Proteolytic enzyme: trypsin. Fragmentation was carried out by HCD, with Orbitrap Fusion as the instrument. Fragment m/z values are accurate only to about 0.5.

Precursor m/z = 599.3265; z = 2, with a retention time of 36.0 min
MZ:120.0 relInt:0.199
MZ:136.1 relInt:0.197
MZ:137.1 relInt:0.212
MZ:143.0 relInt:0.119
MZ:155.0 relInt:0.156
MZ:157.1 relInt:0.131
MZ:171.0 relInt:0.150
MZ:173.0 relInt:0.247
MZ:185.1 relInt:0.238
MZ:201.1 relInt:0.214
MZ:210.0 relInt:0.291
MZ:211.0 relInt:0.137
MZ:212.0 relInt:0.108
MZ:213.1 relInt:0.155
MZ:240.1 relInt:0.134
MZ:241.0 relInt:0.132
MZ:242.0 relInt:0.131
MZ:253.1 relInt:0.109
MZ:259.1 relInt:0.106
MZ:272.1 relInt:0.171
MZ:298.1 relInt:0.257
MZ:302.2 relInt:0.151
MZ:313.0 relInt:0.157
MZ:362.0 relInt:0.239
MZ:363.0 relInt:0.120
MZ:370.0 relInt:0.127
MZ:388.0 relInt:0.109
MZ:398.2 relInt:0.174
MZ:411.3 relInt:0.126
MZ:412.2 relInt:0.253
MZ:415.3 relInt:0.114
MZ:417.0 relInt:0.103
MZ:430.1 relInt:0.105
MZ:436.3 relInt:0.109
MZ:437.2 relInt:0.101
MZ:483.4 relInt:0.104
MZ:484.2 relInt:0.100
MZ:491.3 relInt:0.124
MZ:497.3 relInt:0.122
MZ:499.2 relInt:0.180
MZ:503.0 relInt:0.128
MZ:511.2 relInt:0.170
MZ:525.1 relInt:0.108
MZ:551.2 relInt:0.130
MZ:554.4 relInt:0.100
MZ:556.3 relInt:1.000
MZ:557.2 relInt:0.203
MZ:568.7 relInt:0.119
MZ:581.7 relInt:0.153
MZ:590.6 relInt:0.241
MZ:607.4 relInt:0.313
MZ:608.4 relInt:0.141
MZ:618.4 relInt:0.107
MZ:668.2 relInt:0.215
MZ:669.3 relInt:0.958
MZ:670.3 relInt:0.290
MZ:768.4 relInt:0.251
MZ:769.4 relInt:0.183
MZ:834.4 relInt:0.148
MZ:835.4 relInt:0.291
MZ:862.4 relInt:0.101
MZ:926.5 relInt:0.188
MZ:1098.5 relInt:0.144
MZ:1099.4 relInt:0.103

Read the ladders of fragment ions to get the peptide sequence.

A precursor at m/z 599.3265 with charge 2+ means a neutral mass of 1196.638 Da.

Start at 19.018 (water plus a proton) and follow the y series from the C-terminus:
y(n) 185.1: +166.1 = an unassigned stretch
y(n) 398.2: +213.1 = a mass that would fit G + R, or N + V
y(n) 499.2: +101.0 = T
y(n) 556.3: +57.1 = G
y(n) 669.3: +113.0 = L/I
y(n) 768.4: +99.1 = V
y(n) 926.5: +158.1 = a mass that would fit A + S, or G + T
y(n) 1098.5: +172.0 = a mass that would fit A + T, or D + G
What remains between the final y ion and the whole peptide (MH+)? 99.1 = V

For the b series, read from the N-terminus and start from a proton (1.007):
b(n) 157.1: +156.1 = a mass that would fit R, or G + V
b(n) 272.1: +115.0 = D
b(n) 430.1: +158.0 = a mass that would fit A + S, or G + T

Across the two ladders, b 157.1 to the complement of y 1098.5: 56.9 = G

These singly charged ions give only part of the sequence: VGD[158.0 Da]VLGT[213.1 Da][166.1 Da]. L is written for L/I.

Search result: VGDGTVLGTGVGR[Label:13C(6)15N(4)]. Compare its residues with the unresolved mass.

The gap of 158.0 is GT, calculated 158.069.
The gap of 213.1 is GVG, calculated 213.111.
The gap of 166.1 is R[Label:13C(6)15N(4)], calculated 166.109.
The whole peptide comes to 1196.639 Da, against 1196.638 measured.

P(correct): 99%
Explained peaks: b_2 (157.1) | y_1 (185.1) | b_3 (272.1) | y_4 (398.2) | b_5-H2O (412.2) | b_5 (430.1) | y_5 (499.2) | b_6-H2O (511.2) | y_6 (556.3) | y_6+i (557.2) | y_7 (669.3) | y_7+i (670.3) | y_8 (768.4) | y_10 (926.5) | y_12 (1098.5) | y_12+i (1099.4)